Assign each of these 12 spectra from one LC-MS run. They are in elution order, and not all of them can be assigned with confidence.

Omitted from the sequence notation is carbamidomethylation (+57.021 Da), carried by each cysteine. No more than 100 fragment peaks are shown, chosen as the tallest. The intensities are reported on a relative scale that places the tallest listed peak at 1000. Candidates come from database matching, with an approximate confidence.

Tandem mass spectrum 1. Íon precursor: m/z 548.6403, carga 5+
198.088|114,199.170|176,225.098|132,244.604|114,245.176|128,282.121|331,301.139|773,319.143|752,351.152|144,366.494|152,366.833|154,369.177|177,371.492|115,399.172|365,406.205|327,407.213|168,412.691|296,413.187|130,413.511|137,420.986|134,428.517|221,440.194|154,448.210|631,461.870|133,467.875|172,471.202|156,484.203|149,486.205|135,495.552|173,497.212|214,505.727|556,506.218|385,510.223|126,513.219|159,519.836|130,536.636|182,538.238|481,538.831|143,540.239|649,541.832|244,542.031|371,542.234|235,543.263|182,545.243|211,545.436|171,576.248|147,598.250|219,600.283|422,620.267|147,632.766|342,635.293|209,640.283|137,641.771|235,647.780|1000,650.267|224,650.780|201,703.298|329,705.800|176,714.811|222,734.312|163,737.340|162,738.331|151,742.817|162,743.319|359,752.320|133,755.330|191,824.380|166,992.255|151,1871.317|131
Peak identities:
540.24	y11-H2O²⁺
448.21	y9²⁺
505.73	y10²⁺
600.28	y6
506.22	b10²⁺
282.12	b3
406.21	y4
412.69	y8²⁺
641.77	b13-H2O²⁺
650.27	b7
598.25	b12-H2O²⁺
497.21	b10-H2O²⁺
545.24	parent-NH3⁵⁺
650.78	b13²⁺
755.33	y15-NH3²⁺
543.26	y5
369.18	y7²⁺
824.38	y8
737.34	y7
366.83	y11³⁺ iso1
366.49	y11³⁺
371.49	b11³⁺
Top candidate: SGHSGSHHSHTTSQ(deam)GRSDASHGHSGSR, about even; SGHSGSHHSHTTSQGRSDASHGHSGSR selected as M+1, about even
Protein: Filaggrin (FLG, P20930)
Position in protein: 2485-2511

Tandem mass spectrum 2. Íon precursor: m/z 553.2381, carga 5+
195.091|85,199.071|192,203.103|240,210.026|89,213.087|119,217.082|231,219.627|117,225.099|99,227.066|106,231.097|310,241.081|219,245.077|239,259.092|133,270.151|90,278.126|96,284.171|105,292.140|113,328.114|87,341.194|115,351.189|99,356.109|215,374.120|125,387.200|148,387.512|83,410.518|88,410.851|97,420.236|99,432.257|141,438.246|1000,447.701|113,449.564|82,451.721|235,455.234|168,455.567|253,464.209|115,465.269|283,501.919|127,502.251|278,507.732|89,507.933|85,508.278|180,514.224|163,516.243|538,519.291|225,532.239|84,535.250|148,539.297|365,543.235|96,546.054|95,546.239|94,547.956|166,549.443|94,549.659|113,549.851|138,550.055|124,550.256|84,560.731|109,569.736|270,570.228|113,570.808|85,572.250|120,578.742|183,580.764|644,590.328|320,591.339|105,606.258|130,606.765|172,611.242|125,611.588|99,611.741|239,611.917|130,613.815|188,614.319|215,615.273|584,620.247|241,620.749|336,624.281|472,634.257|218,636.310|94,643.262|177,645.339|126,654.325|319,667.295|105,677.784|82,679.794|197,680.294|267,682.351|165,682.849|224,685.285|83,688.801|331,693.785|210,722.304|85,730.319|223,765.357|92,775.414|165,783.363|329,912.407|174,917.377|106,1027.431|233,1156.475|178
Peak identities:
438.25	y4
580.76	b9²⁺
615.27	b10-H2O²⁺
516.24	b8²⁺
624.28	b10²⁺
539.30	y5
688.80	b11²⁺
783.36	y7
654.33	y6
231.10	internal ET
569.74	y10-H2O²⁺
680.29	b11-NH3²⁺
203.10	internal ET-CO
245.08	internal ED
451.72	b7²⁺
1027.43	y9
217.08	internal ES
730.32	b12-H2O²⁺
241.08	internal EE-H2O
634.26	y11-H2O²⁺
356.11	internal EED-H2O
693.79	y12²⁺
679.79	b11-H2O²⁺
199.07	internal ES-H2O
578.74	y10²⁺
508.28	b4
1156.48	y10
643.26	y11²⁺
912.41	y8
514.22	y9²⁺
387.20	b6²⁺
259.09	internal EE
645.34	b5
374.12	internal EED
572.25	b9-NH3²⁺
213.09	internal ET-H2O
219.63	y4²⁺
341.19	y3
570.23	y10-NH3²⁺
447.70	y8-H2O²⁺
292.14	internal PGH
227.07	internal ED-H2O
284.17	y2
351.19	b3
420.24	y4-H2O
636.31	y6-H2O
765.36	y7-H2O
270.15	y5²⁺
507.73	b8-NH3²⁺
387.51	b9³⁺
Top candidate: RGHR(cit)HQEEESETEEDEEDTPGHK, highly likely
Molecular formula: C109H164N36O49
Monoisotopic mass: 2761.1448 Da
Intensity explained: 61%
Backbone bonds with an ion: 19 of 22
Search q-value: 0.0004
Protein: Filaggrin-2 (FLG2, Q5D862)
Position in protein: 104-126

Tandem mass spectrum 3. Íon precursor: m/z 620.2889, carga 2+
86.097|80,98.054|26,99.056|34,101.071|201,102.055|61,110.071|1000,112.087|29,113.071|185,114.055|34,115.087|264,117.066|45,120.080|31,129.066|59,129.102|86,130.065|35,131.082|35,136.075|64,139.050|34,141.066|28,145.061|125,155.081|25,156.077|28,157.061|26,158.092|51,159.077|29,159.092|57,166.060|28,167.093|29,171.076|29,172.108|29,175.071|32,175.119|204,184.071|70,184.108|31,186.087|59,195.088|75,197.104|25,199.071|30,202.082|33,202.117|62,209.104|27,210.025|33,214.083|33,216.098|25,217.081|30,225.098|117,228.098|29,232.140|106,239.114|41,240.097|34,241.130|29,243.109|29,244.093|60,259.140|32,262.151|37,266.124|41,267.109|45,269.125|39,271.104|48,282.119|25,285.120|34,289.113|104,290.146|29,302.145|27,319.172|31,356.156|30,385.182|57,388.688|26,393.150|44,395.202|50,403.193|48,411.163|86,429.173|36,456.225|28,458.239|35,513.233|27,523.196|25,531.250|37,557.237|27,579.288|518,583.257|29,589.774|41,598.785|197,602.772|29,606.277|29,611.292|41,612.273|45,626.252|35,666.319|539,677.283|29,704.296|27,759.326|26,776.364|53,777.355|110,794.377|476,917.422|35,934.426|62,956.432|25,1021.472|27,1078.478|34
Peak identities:
666.32	y6
579.29	y5
794.38	y7
175.12	y1
101.07	imm Q
145.06	b2
777.36	y7-NH3
232.14	y2
289.11	b4
184.07	b3-H2O
136.08	imm Y
776.36	y7-H2O
158.09	y1-NH3
395.20	y3
271.10	b4-H2O
117.07	a2
429.17	b5-NH3
202.08	b3
112.09	imm R-NH3
302.15	internal GSR(cit)
1021.47	y9-NH3
388.69	y7-H2O²⁺
Top candidate: GSGSR(cit)QSPSYGR, highly likely
Molecular formula: C49H78N18O20
Monoisotopic mass: 1238.5640 Da
Intensity explained: 39%
Backbone bonds with an ion: 9 of 11
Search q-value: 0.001
Protein: Hornerin (HRNR, Q86YZ3)

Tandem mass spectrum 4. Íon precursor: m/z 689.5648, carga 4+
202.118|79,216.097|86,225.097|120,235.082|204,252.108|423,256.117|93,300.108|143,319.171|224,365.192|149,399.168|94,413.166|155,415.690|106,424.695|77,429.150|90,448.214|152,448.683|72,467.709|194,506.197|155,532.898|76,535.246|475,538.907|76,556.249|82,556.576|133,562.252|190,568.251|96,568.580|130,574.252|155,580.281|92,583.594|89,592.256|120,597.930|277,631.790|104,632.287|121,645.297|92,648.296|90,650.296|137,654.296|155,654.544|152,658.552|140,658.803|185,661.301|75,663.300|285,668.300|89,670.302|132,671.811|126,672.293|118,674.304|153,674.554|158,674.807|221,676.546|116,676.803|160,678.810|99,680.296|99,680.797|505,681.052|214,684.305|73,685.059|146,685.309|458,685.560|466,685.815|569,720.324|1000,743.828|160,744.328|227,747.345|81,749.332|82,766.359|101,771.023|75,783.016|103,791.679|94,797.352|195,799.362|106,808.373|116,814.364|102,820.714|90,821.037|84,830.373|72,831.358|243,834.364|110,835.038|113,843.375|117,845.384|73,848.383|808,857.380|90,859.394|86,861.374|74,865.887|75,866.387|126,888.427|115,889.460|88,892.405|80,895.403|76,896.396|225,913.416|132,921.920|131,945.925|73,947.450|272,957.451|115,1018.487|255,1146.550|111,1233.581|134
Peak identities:
720.32	b13²⁺
252.11	b2
663.30	y17³⁺
744.33	y13²⁺ iso1
235.08	b2-NH3
467.71	y8²⁺
743.83	y13²⁺
365.19	b3
766.36	b7
580.28	b6
749.33	b7-NH3
556.25	y4
895.40	b8
Top candidate: NHLGSAWEQ(deam)SRDGSRHPGSHHEDR selected as M+2, about even; NHLGSAWEQSRDGSRHPGSHHEDR selected as M+3, about even
Protein: Filaggrin (FLG, P20930)
Position in protein: 1941-1964

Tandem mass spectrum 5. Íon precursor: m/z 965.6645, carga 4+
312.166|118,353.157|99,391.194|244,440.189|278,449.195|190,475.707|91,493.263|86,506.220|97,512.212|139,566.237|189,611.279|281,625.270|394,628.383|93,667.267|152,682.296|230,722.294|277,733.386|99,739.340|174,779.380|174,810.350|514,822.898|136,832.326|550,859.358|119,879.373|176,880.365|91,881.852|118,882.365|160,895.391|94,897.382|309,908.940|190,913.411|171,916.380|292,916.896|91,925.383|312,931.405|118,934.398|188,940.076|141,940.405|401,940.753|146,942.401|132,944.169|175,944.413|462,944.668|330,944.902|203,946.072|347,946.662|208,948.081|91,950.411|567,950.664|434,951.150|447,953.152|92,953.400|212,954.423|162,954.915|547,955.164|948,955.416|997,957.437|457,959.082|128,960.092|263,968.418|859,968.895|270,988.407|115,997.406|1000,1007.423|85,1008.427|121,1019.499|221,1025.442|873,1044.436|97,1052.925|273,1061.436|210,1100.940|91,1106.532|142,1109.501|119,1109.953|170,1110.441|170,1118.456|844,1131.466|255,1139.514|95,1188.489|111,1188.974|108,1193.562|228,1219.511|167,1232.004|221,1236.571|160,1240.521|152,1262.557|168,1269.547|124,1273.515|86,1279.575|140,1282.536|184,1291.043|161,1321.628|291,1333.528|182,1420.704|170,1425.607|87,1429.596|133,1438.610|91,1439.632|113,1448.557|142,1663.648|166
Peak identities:
997.41	y19²⁺
1025.44	b11
968.42	b10
950.41	b10-H2O
832.33	y15²⁺
810.35	b8
625.27	b6
925.38	y17²⁺
897.38	b9
916.38	y8
440.19	b4
722.29	y6
1052.93	y20-NH3²⁺
968.90	y18²⁺
1131.47	y10
391.19	y3
682.30	b7
1232.00	y23-NH3²⁺
1061.44	y20²⁺
449.20	b9²⁺
566.24	y10²⁺
1282.54	y24-NH3²⁺
1333.53	y12
879.37	b9-H2O
1109.95	y21-H2O²⁺
1110.44	y21-NH3²⁺
1663.65	y15
1291.04	y24²⁺
1240.52	y23²⁺
667.27	y12²⁺
1448.56	y13
1008.43	b11-NH3
859.36	y7
881.85	y16²⁺
988.41	y19-H2O²⁺
1188.49	y22-NH3²⁺
353.16	b3
506.22	y4
1044.44	y9
475.71	b10-H2O²⁺
880.37	b9-NH3
1007.42	b11-H2O
Top candidate: HSQSGQGQSAGPRTSRN(deam)QGSSVSQDSDSQGHSEDSER selected as M+1, more likely than not; HSQSGQGQSAGPRTSRNQGSSVSQDSDSQGHSEDSER selected as M+2, less likely; HSQSGQGQSAGPRTSRNQ(deam)GSSVSQDSDSQGHSEDSER selected as M+1, less likely
Protein: Filaggrin (FLG, P20930)
Position in protein: 3518-3554

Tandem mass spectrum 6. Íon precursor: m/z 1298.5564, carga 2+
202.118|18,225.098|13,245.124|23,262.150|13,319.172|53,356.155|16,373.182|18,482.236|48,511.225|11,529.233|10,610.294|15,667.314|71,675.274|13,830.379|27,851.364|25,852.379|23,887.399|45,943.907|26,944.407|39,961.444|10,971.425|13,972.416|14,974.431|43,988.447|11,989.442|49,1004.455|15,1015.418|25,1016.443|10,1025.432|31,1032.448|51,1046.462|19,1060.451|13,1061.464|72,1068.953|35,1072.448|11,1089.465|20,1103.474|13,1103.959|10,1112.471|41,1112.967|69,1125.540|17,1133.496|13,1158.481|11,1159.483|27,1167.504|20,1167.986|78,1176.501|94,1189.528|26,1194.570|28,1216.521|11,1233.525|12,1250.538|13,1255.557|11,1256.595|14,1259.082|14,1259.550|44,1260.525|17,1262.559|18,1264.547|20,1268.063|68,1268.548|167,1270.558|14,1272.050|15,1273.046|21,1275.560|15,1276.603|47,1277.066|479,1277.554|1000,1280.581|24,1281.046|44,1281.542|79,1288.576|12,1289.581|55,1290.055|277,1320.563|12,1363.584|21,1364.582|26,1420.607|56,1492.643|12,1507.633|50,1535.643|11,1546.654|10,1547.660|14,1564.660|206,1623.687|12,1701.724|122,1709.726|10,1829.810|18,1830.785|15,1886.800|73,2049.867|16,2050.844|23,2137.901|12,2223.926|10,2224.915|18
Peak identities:
1290.06	parent-NH3²⁺
1564.66	y16
1701.72	y17
1176.50	b11
1167.99	b23²⁺
1886.80	y19
1061.46	y10
667.31	y6
1112.97	y22²⁺ iso1
1420.61	y14
319.17	y3
1032.45	b9
1507.63	y15
482.24	y4
887.40	y8
974.43	y9
1112.47	y22²⁺
944.41	y19²⁺ iso1
1068.95	y21²⁺
1025.43	y20²⁺
830.38	y7
1159.48	b11-NH3
943.91	y19²⁺
1364.58	y13 iso1
1189.53	y11
851.36	y17²⁺
1015.42	b9-NH3
245.12	b2
1363.58	y13
1167.50	y23-H2O²⁺
1089.47	b10
373.18	b3
2224.92	y22 iso1
356.16	b3-NH3
2049.87	y20
1004.46	a9
610.29	y5
1547.66	y16-H2O iso1
262.15	y2
1103.47	y22-H2O²⁺
1320.56	b13
1233.53	b12
1072.45	b10-NH3
1535.64	b15
1158.48	b11-H2O
529.23	b5-H2O
1709.73	b17
1103.96	y22-NH3²⁺
2223.93	y22
1546.65	y16-H2O
Top candidate: SR(cit)QSSYGQHGSGSSQSSGYGQYGSR, almost certain
Molecular formula: C104H154N36O43
Monoisotopic mass: 2595.0970 Da
Intensity explained: 45%
Backbone bonds with an ion: 21 of 24
Protein: Filaggrin-2 (FLG2, Q5D862)
Position in protein: 538-562

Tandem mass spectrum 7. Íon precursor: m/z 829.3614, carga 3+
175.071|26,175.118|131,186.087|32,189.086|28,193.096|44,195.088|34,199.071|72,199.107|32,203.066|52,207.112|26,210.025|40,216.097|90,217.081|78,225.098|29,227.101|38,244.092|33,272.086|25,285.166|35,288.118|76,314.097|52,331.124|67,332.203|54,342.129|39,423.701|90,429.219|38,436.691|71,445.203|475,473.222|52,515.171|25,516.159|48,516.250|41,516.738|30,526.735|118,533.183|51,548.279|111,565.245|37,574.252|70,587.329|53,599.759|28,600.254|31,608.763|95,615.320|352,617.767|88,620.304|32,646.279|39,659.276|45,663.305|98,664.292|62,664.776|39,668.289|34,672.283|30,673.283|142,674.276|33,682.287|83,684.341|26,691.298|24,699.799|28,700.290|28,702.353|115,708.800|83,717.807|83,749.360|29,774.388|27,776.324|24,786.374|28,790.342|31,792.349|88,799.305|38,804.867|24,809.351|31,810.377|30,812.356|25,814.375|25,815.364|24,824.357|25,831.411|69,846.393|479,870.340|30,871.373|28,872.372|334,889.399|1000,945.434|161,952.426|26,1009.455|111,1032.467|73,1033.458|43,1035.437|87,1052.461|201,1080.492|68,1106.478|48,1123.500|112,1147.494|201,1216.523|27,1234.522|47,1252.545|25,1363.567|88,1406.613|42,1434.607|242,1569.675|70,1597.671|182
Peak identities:
889.40	y7
445.20	y7²⁺
615.32	b6
872.37	y7-NH3
1434.61	b14
1052.46	y8
1147.49	b11
1597.67	b15
945.43	b9
673.28	b13-H2O²⁺
175.12	y1
526.74	y8²⁺
702.35	b7
1123.50	y9
548.28	y4
663.31	y5
608.76	b12-H2O²⁺
216.10	internal SQ
792.35	y6
617.77	b12²⁺
1363.57	b13
1035.44	y8-NH3
708.80	b14-H2O²⁺
717.81	b14²⁺
682.29	b13²⁺
217.08	internal SE
288.12	internal SEA
1032.47	b10
199.07	internal SE-H2O
436.69	y7-NH3²⁺
1569.68	a15
574.25	b11²⁺
331.12	internal SQD
332.20	y2
587.33	a6
473.22	b9²⁺
203.07	internal DS
1106.48	y9-NH3
1234.52	b12
1406.61	a14
516.25	b5
646.28	y5-NH3
342.13	internal PED
429.22	b4
227.10	internal PE
565.25	b11-H2O²⁺
285.17	b2
244.09	internal QD
199.11	internal PE-CO
186.09	internal QG
516.74	b10²⁺
189.09	internal SE-CO
1216.52	b12-H2O
684.34	b7-H2O
175.07	internal SS
1252.55	y10
Top candidate: RQGSSVSQDSDSEAYPEDSER(cit)R, highly likely; RQGSSVSQDSDSEAYPEDSERR(cit), less likely
Molecular formula: C97H152N32O45
Monoisotopic mass: 2485.0589 Da
Intensity explained: 75%
Backbone bonds with an ion: 17 of 21
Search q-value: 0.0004
Protein: Filaggrin (FLG, P20930)
Position in protein: 3858-3879

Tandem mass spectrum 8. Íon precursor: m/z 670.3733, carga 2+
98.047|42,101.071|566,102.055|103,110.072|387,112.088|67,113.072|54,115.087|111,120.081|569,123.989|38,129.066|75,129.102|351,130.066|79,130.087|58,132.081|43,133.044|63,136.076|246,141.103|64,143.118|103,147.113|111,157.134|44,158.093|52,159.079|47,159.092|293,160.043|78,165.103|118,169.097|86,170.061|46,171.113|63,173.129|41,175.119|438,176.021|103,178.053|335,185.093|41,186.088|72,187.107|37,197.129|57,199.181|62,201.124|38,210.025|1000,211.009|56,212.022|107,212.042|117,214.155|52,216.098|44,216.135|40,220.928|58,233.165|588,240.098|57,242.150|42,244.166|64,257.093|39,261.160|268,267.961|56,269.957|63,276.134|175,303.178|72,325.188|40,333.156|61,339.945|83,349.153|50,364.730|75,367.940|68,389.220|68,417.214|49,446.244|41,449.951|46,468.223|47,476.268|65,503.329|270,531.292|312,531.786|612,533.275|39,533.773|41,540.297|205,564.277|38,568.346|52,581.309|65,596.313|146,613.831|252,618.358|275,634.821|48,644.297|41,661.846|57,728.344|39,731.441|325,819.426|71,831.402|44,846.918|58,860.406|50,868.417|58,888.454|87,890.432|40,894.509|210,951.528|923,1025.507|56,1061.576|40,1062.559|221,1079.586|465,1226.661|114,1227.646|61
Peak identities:
951.53	y8
531.79	y9-NH3²⁺
233.17	a2
120.08	imm F
101.07	imm Q
1079.59	y9
175.12	y1
731.44	y6
531.29	y9-H2O²⁺
618.36	y5
503.33	y4
261.16	b2
613.83	y10²⁺
136.08	imm Y
1062.56	y9-NH3
894.51	y7
540.30	y9²⁺
276.13	internal FQ
1226.66	y10
186.09	internal QG
389.22	b3
112.09	imm R-NH3
476.27	y8²⁺
333.16	internal FQG
158.09	y1-NH3
349.15	internal QGY
446.24	b4
173.13	internal SL-CO
1061.58	y9-H2O
201.12	internal SL
Top candidate: IFQGYIDSLKR, almost certain
Molecular formula: C62H98N16O17
Monoisotopic mass: 1338.7296 Da
Intensity explained: 54%
Backbone bonds with an ion: 8 of 10
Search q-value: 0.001
Protein: Keratin, type II cytoskeletal 2 epidermal (KRT2, P35908)
Position in protein: 228-238

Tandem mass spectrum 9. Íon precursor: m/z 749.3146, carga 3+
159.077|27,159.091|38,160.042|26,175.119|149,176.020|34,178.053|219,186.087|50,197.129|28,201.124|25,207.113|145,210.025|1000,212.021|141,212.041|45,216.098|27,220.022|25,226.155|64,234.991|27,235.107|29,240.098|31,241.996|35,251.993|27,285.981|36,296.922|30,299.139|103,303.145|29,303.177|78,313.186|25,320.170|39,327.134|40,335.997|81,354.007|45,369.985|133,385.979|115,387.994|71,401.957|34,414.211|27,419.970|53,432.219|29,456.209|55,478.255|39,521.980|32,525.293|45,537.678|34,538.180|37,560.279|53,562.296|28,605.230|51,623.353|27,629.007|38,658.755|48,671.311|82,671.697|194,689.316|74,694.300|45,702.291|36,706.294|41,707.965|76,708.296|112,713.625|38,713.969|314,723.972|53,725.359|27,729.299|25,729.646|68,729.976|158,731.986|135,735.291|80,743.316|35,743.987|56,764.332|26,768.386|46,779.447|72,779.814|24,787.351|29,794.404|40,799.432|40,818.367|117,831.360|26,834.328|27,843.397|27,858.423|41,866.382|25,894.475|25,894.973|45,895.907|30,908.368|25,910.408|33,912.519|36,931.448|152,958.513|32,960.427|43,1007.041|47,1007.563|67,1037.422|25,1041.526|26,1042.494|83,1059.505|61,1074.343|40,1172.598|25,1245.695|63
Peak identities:
931.45	y7
175.12	y1
818.37	y6
671.31	y5-H2O
303.18	y2
689.32	y5
1059.51	y8
560.28	y4
1074.34	b7
320.17	b2
478.26	a3
159.09	imm W
538.18	b7²⁺ iso1
743.32	parent-H2O³⁺
537.68	b7²⁺
303.15	b2-NH3
432.22	y3
414.21	y3-H2O
764.33	b5
1172.60	y9
Top candidate: YRWEEEQLQLEEQEQR plus an iron(III) ion in place of three protons (+52.911 Da), site not determined, highly likely
Protein: Trichohyalin (TCHH, Q07283)
Position in protein: 1821-1836

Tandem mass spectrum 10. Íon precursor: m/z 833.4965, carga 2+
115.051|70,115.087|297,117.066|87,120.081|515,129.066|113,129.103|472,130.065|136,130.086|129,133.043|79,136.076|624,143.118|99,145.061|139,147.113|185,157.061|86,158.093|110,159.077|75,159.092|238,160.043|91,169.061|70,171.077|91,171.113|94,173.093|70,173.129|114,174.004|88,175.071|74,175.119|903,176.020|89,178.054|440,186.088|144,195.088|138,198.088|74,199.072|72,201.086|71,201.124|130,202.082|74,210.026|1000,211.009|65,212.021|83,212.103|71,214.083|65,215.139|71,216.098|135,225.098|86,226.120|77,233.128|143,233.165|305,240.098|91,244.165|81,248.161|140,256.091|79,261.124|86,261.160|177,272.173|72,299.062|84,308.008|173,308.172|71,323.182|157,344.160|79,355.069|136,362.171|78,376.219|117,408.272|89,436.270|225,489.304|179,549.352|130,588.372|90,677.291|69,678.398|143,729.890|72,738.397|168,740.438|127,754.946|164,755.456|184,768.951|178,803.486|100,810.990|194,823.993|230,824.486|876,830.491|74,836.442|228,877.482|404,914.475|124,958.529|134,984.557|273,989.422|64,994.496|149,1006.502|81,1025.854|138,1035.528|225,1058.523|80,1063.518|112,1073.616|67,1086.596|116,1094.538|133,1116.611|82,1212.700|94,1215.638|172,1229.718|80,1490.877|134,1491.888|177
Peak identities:
175.12	y1
824.49	parent-NH3²⁺
823.99	parent-H2O²⁺
436.27	b4
768.95	y13²⁺
1491.89	b13 iso1
323.18	b3
678.40	b6
1490.88	b13
549.35	b5
740.44	y12²⁺
158.09	y1-NH3
1212.70	y10-NH3
408.27	a4
1229.72	y10
308.17	internal GHI
Top candidate: KGHILELLTEVTRR selected as M+1, almost certain
Molecular formula: C73H129N23O21
Monoisotopic mass: 1663.9733 Da
Intensity explained: 23%
Backbone bonds with an ion: 7 of 13
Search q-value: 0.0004
Protein: Caspase-14 (CASP14, P31944)
Position in protein: 199-212

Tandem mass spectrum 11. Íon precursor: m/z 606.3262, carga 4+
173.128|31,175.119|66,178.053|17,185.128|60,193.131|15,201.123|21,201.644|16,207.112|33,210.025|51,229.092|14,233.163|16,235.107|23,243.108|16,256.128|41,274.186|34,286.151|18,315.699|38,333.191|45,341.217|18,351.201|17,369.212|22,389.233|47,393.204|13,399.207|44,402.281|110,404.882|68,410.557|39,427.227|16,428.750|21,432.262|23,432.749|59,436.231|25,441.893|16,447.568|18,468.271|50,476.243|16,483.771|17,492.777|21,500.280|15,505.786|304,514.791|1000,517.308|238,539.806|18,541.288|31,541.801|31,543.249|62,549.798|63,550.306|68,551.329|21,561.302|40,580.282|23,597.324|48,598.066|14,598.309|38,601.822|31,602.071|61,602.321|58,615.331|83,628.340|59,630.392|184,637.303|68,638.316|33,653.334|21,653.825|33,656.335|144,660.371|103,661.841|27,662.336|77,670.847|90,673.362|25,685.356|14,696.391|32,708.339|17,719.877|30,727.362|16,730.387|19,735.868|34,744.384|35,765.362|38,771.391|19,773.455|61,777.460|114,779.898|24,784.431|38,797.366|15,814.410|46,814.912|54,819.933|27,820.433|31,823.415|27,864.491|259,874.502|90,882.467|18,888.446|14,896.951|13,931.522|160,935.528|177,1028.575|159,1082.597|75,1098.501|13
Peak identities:
517.31	y4
630.39	y5
777.46	y6
602.07	parent-NH3⁴⁺
602.32	parent-NH3⁴⁺ iso1
814.91	b14-NH3²⁺
389.23	y3
814.41	b14-H2O²⁺
315.70	y5²⁺
601.82	parent-H2O⁴⁺
823.42	b14²⁺
730.39	b12²⁺
341.22	b3
500.28	y4-NH3
685.36	y12²⁺
888.45	b15-NH3²⁺
896.95	b15²⁺
Top candidate: LLNIWQERSVYGGEFIQQ(deam)LK, less likely; LLNIWQERSVYGGEFIQ(deam)QLK, less likely

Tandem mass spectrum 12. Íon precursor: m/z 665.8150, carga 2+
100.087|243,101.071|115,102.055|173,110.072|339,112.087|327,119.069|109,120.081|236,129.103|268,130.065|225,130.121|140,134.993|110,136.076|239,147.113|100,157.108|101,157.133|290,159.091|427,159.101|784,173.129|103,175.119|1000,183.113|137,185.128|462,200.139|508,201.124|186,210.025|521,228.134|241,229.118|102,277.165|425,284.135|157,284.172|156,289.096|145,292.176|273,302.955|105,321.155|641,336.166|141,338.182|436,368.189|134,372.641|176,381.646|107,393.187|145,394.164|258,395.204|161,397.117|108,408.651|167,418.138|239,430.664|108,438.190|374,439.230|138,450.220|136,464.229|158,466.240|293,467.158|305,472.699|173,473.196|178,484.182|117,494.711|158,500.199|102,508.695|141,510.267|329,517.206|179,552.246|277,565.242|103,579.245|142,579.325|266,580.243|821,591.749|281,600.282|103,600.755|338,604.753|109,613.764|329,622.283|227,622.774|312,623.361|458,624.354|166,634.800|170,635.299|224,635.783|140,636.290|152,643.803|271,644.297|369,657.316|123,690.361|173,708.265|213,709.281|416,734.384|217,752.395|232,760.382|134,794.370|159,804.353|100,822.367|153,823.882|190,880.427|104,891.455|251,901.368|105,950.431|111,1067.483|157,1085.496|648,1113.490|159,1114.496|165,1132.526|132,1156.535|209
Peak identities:
175.12	y1
321.16	y2-NH3
185.13	b2
338.18	y2
600.76	y10-NH3²⁺
510.27	y4
112.09	imm R-NH3
157.13	a2
136.08	imm Y
752.40	y6
734.38	y6-H2O
102.06	imm E
508.70	y8-NH3²⁺
439.23	y3
368.19	y6-NH3²⁺
565.24	y9-NH3²⁺
157.11	y1-H2O
Top candidate: LALDIEIATYR with an iron(III) ion in place of three protons (+52.911 Da); the site is not settled, about even; LALDLEIATYR + an iron(III) ion in place of three protons (+52.911 Da) (site open), about even

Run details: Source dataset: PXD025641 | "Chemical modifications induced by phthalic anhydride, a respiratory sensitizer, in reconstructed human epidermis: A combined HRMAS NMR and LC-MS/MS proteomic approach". The material is from Homo sapiens. Recorded for this sample: material: reconstructed human epidermis. The protease used was trypsin. Data were collected on Q Exactive HF.